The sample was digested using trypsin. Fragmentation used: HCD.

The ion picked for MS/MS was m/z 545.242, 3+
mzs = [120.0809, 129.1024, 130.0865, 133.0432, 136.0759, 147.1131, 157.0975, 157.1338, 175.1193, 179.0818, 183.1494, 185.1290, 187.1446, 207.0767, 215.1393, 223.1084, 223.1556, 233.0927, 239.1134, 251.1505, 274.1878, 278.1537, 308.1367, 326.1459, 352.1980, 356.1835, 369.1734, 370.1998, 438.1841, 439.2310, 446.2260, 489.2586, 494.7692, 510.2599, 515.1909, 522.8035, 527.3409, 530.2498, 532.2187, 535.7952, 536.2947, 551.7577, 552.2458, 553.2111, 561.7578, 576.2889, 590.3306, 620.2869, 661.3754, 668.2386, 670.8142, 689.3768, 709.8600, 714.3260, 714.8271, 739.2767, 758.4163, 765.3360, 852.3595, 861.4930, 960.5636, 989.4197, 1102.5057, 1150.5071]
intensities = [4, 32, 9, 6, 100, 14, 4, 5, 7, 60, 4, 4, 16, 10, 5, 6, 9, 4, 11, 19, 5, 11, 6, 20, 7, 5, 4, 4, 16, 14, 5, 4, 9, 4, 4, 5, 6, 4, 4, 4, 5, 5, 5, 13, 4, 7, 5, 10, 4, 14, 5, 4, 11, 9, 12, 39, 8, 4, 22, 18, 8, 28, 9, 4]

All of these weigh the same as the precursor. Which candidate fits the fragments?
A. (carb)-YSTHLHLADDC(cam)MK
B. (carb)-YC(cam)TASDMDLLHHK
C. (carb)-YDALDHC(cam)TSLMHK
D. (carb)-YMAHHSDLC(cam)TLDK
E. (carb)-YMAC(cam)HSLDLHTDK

(carb)-YSTHLHLADDC(cam)MK, option A. Matched b and y ion counts: 15 for A, 3 for B, 3 for C, 3 for D and 3 for E.

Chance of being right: 0.99
Peak assignments:
* 129.1024 = y1-H2O+
* 130.0865 = y1-NH3+
* 133.0432 = imm C(cam)
* 136.0759 = imm Y
* 147.1131 = y1+
* 157.1338 = int LA-CO
* 179.0818 = a1+
* 185.1290 = int LA
* 207.0767 = b1+
* 223.1556 = int HL-CO
* 239.1134 = int TH
* 251.1505 = int HL
* 278.1537 = y2+
* 308.1367 = int STH-H2O
* 326.1459 = int STH
* 352.1980 = int THL
* 438.1841 = y3+
* 439.2310 = int STHL
* 489.2586 = int THLH
* 532.2187 = b4+
* 551.7577 = y9++
* 553.2111 = y4+
* 620.2869 = y10++
* 668.2386 = y5+
* 670.8142 = y11++
* 714.3260 = y12++
* 714.8271 = y12++ iso1
* 739.2767 = y6+
* 852.3595 = y7+
* 989.4197 = y8+
* 1102.5057 = y9+